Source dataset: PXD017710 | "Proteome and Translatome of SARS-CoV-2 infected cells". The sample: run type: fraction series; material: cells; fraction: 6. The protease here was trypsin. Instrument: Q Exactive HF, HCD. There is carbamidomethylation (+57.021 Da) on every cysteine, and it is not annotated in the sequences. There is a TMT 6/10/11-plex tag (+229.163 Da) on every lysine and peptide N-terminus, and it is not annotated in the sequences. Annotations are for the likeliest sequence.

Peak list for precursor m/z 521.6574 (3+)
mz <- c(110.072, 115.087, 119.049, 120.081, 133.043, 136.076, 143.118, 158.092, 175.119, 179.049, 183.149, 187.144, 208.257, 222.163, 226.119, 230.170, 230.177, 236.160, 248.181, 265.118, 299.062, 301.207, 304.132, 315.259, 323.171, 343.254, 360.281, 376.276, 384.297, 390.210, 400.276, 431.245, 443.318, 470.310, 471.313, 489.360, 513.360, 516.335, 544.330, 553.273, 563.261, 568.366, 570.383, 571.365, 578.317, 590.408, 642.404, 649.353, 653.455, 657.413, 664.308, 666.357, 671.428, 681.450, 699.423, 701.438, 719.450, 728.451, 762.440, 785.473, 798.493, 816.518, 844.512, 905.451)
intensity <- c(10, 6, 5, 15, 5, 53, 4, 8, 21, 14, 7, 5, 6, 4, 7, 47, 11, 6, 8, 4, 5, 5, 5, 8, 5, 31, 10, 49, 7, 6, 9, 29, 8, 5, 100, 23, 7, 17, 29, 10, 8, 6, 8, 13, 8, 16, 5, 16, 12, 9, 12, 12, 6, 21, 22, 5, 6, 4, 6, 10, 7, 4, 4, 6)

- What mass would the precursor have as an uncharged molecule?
  Multiplying (m/z − 1.00728) by 3 gives a neutral mass of 1561.950 Da.

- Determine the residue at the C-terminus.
  The residue is lysine (K).

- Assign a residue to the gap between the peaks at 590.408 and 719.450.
  The spacing of 129.042 matches glutamate (E), whose residue mass is 129.043.

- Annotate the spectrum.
  - imm. Y, 136.076
- intact tag, 230.170
- a1, 315.259
- b1, 343.254
- y1, 376.276
- a2, 443.318
- b2, 471.313
- y2, 489.360
- b3, 568.366
- y3, 590.408
- a4, 653.455
- b4, 681.450
- y4-H2O, 701.438
- y4, 719.450
- a5, 816.518
- b5, 844.512

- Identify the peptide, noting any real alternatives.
  LQPLYETLK
Est. probability: 99%